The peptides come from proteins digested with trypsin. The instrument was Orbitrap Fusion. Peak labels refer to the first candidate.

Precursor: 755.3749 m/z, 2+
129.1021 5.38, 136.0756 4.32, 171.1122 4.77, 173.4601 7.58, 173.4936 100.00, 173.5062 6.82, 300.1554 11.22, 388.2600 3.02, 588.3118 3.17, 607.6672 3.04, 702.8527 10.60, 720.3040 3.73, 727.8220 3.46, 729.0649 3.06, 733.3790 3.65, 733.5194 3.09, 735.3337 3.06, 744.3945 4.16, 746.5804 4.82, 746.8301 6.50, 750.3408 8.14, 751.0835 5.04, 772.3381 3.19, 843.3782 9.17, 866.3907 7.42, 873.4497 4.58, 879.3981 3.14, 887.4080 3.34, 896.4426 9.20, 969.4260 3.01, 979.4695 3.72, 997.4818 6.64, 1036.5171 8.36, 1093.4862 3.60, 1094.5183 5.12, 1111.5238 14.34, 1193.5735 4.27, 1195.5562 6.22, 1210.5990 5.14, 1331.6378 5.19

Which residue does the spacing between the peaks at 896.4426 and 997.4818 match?
The interval measures 101.0392 and matches threonine (T), residue mass 101.0477.

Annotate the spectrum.
388.2600 is y3 +LQK | 733.3790 is y6 +TED | 896.4426 is y7 +Y | 997.4818 is y8 +T | 1111.5238 is y9 +N | 1210.5990 is y10 +V | 171.1122 is b2 +LG | 300.1554 is b3 +E | 129.1021 is y1-H2O | 879.3981 is y7-NH3 | 979.4695 is y8-H2O | 1094.5183 is y9-NH3 | 1193.5735 is y10-NH3 | 136.0756 is immonium Y

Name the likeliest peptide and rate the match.
LGEVNTYTEDLQK, 99%

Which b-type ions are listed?
b2 and b3.

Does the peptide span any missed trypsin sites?
There are none.